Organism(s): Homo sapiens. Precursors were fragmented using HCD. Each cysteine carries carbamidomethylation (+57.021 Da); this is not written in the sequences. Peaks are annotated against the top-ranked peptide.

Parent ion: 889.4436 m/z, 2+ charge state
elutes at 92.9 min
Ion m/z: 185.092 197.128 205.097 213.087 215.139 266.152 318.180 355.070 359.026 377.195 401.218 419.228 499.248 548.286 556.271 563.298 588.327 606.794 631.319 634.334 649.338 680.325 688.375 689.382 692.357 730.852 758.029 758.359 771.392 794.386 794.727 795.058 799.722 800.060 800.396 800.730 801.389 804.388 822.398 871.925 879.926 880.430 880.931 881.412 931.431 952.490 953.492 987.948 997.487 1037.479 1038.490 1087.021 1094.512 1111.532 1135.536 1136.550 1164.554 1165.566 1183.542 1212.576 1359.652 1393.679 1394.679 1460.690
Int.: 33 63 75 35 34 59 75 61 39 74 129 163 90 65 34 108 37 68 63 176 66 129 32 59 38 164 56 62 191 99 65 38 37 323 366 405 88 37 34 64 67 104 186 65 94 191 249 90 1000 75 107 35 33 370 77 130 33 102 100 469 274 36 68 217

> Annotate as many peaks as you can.
377.195 = y3 +AMR | 563.298 = y5 +SV | 634.334 = y6 +A | 771.392 = y7 +H | 997.487 = y9 +PE | 499.248 = y9²⁺ | 1111.532 = y10 +N | 556.271 = y10²⁺ | 1212.576 = y11 +T | 606.794 = y11²⁺ | 1359.652 = y12 +F | 680.325 = y12²⁺ | 1460.690 = y13 +T | 730.852 = y13²⁺ | 205.097 = b2 +GF | 318.180 = b3 +I | 419.228 = b4 +T | 1094.512 = y10-NH3 | 401.218 = b4-H2O | 548.286 = b5-H2O | 649.338 = b6-H2O | 880.430 = precursor-H2O²⁺ | 880.931 = precursor-NH3²⁺ | 197.128 = int(IT-H2O) | 215.139 = int(IT)

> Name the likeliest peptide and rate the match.
GFITFTNPEHASVAMR (confidence 99%)